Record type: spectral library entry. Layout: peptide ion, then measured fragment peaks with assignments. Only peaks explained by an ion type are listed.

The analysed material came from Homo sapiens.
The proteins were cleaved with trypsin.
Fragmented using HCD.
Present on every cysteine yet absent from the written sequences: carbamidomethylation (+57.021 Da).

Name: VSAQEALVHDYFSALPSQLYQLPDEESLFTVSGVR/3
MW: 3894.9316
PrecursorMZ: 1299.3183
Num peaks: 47
136.075 27 immonium Y
175.118 39 y1+
185.091 25 PS internal
292.128 60 YQ internal
295.140 87 PSQ-H2O internal
313.150 221 PSQ internal
331.208 44 y3+
405.212 77 QLY internal
418.240 179 y4+
426.234 178 LPSQ internal
517.310 66 y5+
589.297 117 PSQLY internal
618.355 151 y6+
715.346 35 b13-H2O++
717.355 215 PSQLYQ internal
750.858 35 b14-H2O++
765.424 131 y7+
774.894 43 y14++
775.393 52 y14++ 13C
816.401 36 b15++
878.506 60 y8+
935.487 28 b9+
965.539 111 y9+
972.484 30 b18++
1029.020 73 b19++
1050.514 32 b10+
1094.580 69 y10+
1124.566 25 y20-NH3++
1133.072 78 y20++
1174.584 28 b21++
1213.588 53 b11+
1223.625 75 y11+
1231.135 62 b22++
1338.647 31 y12+
1360.654 70 b12+
1417.702 41 y13-H2O+
1435.705 999 y13+
1447.679 26 b13+
1500.701 46 b14-H2O+
1501.685 50 b14-NH3+
1518.723 88 b14+
1548.786 185 y14+
1603.805 27 a15+
1631.805 443 b15+
1659.819 39 y15-NH3+
1676.833 62 y15+
1839.909 70 y16+
Est. probability: 99%

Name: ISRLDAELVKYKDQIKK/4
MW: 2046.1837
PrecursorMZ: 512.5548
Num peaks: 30
129.102 999 y1-H2O+
130.086 116 y1-NH3+
136.076 42 immonium Y
147.113 172 y1+
173.129 20 a2+
201.123 25 b2+
257.197 29 y2-H2O+
275.208 107 y2+
357.177 31 DQI internal
357.226 25 b3+
388.292 25 y3+
472.251 93 SRLD internal
485.271 22 KDQI internal
499.322 22 y4-NH3+
516.350 46 y4+
525.818 46 y8++
585.335 153 b5+
613.364 20 y5-H2O+
631.376 64 y5+
656.372 130 b6+
757.419 69 b13-H2O++
759.473 74 y6+
785.415 309 b7+
830.457 17 b14++
870.502 20 a8+
898.499 91 b8+
904.526 46 y7-H2O+
922.536 141 y7+
997.567 32 b9+
1050.628 47 y8+
Est. probability: 99%